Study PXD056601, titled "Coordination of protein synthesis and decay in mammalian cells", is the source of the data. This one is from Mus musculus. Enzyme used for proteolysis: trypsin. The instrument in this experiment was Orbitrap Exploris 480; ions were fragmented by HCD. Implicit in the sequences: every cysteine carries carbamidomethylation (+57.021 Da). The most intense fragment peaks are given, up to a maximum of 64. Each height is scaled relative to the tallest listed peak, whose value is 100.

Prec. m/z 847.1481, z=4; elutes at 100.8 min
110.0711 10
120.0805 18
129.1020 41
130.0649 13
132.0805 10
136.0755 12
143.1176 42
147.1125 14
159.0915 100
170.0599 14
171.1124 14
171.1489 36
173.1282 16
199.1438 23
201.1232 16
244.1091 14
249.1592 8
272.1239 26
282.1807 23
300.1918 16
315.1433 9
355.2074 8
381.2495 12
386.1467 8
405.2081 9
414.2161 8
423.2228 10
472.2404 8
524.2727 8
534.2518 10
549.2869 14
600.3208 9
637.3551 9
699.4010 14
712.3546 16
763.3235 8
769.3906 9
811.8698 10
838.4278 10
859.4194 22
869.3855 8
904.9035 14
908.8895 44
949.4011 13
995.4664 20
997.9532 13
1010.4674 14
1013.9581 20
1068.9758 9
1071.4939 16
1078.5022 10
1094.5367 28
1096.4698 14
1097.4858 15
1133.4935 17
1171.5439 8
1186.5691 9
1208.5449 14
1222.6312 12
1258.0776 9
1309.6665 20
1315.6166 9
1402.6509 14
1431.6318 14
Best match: AVWGASGELVCTKPIPCQPTHFWNDENGSK
How sure: 90%
PTMs: only the fixed ones
Calculated monoisotopic mass: 3384.5656 Da
Precursor mass error: -0.7 ppm
Share of listed intensity explained: 42%
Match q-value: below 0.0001
Protein match: Acetoacetyl-CoA synthetase (Aacs, Q9D2R0)
Protein's organism: Mus musculus
Precursor neutral mass: 3384.563 Da
Order taken from the database: A1-V2, A5-L9, C11-K13, P14-I15, P16-Q18, P19-H21, N24-D25, N27-S29
What each peak is:
immonium H 110.0711
immonium F 120.0805
y1-H2O 129.1020
a2 143.1176
y1 147.1125
immonium W 159.0915
b2 171.1124
int. WGA 315.1433
int. PCQ 386.1467
y4 405.2081
b4 414.2161
y5 534.2518
y7 763.3235
y15 2+ 908.8895
y8 949.4011
y27 3+ 1010.4674
y17 2+ 1013.9581
y9 1096.4698
y20 2+ 1208.5449
y21 2+ 1258.0776
y12 1431.6318
Probable second peptide in the scan: VVTVFSVADGYSENNVFYGHHAK (3+, m/z 847.41): b2 199.1438, b3 300.1918, y3 355.2074, y5 549.2869, y6 712.3546, y7 859.4194, y10 1186.5691, y11 1315.6166, y12 1402.6509